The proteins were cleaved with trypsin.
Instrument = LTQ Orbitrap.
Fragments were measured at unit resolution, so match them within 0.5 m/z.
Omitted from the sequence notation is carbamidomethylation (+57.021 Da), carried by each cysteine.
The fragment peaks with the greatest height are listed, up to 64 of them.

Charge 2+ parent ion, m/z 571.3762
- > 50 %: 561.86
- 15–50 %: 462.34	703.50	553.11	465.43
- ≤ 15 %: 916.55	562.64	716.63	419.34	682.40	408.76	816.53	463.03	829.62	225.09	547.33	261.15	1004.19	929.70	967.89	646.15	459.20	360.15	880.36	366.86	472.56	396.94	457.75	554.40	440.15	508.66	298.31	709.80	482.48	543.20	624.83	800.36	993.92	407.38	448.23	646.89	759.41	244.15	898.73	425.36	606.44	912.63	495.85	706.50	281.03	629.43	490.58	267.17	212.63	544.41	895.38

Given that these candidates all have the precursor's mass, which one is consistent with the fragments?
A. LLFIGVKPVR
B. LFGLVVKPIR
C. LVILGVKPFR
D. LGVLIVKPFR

Candidate C.

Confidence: almost certain
Interpreted peaks: 298.31: a3 | 419.34: y3 | 465.43: y8++ | 547.33: y4 | 703.50: y6 | 816.53: y7 | 912.63: y8-NH3 | 929.70: y8